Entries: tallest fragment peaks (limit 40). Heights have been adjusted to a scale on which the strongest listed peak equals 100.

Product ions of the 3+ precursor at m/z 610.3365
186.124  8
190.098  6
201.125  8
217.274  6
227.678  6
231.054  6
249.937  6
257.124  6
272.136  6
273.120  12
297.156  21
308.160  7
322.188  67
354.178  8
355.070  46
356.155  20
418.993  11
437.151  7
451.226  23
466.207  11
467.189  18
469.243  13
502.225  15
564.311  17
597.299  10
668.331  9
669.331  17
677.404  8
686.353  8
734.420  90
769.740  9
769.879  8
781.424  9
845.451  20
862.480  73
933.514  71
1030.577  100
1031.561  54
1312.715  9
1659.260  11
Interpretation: QSGQTIALPAQGLIEFR
P(correct): 0.99
Modified residues: none | Calculated mass: 1827.9843 Da | Precursor mass error: +1.8 ppm | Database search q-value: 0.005 | Source protein: Transcriptional regulator protein Pur-beta (PURB, Q96QR8) | Protein's organism: Homo sapiens | Cleavage: one end was not made by the enzyme | Residues whose order the peaks leave open: Q1-G3, Q4-T5, I6-A7, F16-R17
Peak annotations: int(AQG) at 257.124; b(3)+ at 273.120; int(PAQ) at 297.156; y(2)+ at 322.188; int(PAQG) at 354.178; y(3)+ at 451.226; b(5)+ at 502.225; y(4)+ at 564.311; b(6)-H2O+ at 597.299; b(7)-H2O+ at 668.331; b(7)-NH3+ at 669.331; y(5)+ at 677.404; b(7)+ at 686.353; y(6)+ at 734.420; b(8)-H2O+ at 781.424; y(7)-NH3+ at 845.451; y(7)+ at 862.480; y(8)+ at 933.514; y(9)+ at 1030.577

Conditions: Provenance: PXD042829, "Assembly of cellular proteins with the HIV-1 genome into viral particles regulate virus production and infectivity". Source species: Homo sapiens. Conditions of this sample: strain: Jurkat Flp-In T-REx; material: GFP-trap immunoprecipitate from cell lysate. Enzyme used for proteolysis: trypsin. Acquisition was done on Q Exactive. These are deconvoluted peaks, so an ion of higher charge, the precursor included, can appear at its 1+ m/z.